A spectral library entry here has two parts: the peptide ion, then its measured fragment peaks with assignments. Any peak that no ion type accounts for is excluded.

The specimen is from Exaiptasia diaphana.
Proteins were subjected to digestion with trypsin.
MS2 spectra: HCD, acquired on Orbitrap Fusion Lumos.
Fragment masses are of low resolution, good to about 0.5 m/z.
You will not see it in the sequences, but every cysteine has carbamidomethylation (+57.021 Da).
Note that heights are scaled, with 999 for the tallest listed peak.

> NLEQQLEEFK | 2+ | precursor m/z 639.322
Masse 120.17 Int. 249 <imm. F>
Masse 129.11 Int. 166 <y1-18>
Masse 147.16 Int. 160 <y1>
Masse 200.14 Int. 999 <a2>
Masse 211.13 Int. 109 <b2-17>
Masse 228.20 Int. 274 <b2>
Masse 294.18 Int. 238 <y2>
Masse 357.20 Int. 166 <b3>
Masse 405.29 Int. 107 <y3-18>
Masse 423.33 Int. 158 <y3>
Masse 552.35 Int. 211 <y4>
Masse 665.42 Int. 194 <y5>
Masse 666.44 Int. 98 <y5+i>
Masse 776.38 Int. 111 <y6-17>
Masse 793.46 Int. 191 <y6>
Masse 904.51 Int. 226 <y7-17>
Masse 905.47 Int. 113 <y7-17+i>
Masse 921.55 Int. 311 <y7>
Masse 922.53 Int. 169 <y7+i>
Masse 1032.53 Int. 99 <y8-18>
Masse 1050.56 Int. 558 <y8>
Masse 1051.59 Int. 333 <y8+i>
How sure: 99%

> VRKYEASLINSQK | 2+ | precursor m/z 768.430
Masse 129.15 Int. 786 <y1-18>
Masse 147.08 Int. 281 <y1>
Masse 239.21 Int. 188 <b2-17>
Masse 257.17 Int. 187 <y2-18>
Masse 258.17 Int. 298 <y2-17>
Masse 275.22 Int. 182 <y2>
Masse 362.32 Int. 340 <y3>
Masse 474.56 Int. 224 <b8(2+)>
Masse 476.39 Int. 331 <y4>
Masse 587.92 Int. 198 <b10(2+)>
Masse 589.43 Int. 166 <y5>
Masse 676.49 Int. 188 <b5>
Masse 747.59 Int. 235 <b6>
Masse 759.77 Int. 999 <precursor-18(2+)>
Masse 834.52 Int. 159 <b7>
Masse 947.64 Int. 463 <b8>
Masse 948.61 Int. 212 <b8+i>
Masse 1060.69 Int. 657 <b9>
Masse 1061.68 Int. 309 <b9+i>
Masse 1174.77 Int. 462 <b10>
Masse 1175.73 Int. 181 <b10+i>
Masse 1261.73 Int. 189 <b11>
How sure: 99%

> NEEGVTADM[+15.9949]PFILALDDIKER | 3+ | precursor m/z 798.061
Masse 120.11 Int. 976 <imm. F>
Masse 175.16 Int. 567 <y1>
Masse 216.17 Int. 551 <a2>
Masse 244.16 Int. 890 <b2>
Masse 715.67 Int. 435 <y12(2+)>
Masse 775.49 Int. 550 <y6>
Masse 788.96 Int. 432 <y13(2+)>
Masse 888.55 Int. 527 <y7>
Masse 932.66 Int. 484 <y16(2+)>
Masse 959.47 Int. 811 <y8>
Masse 960.61 Int. 475 <y8+i>
Masse 1072.62 Int. 999 <y9>
Masse 1073.62 Int. 749 <y9+i>
How sure: 99%

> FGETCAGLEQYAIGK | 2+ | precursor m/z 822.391
Masse 129.25 Int. 929 <y1-18>
Masse 136.13 Int. 790 <imm. Y>
Masse 147.24 Int. 539 <y1>
Masse 187.18 Int. 485 <b2-18>
Masse 204.24 Int. 990 <y2>
Masse 299.27 Int. 395 <y3-18>
Masse 317.29 Int. 481 <y3>
Masse 334.22 Int. 419 <b3>
Masse 388.36 Int. 588 <y4>
Masse 417.28 Int. 355 <b4-18>
Masse 551.43 Int. 455 <y5>
Masse 679.44 Int. 347 <y6>
Masse 808.48 Int. 479 <y7>
Masse 978.61 Int. 999 <y9>
Masse 979.60 Int. 411 <y9+i>
Masse 1049.61 Int. 810 <y10>
Masse 1050.62 Int. 385 <y10+i>
Masse 1209.68 Int. 388 <y11>
How sure: 99%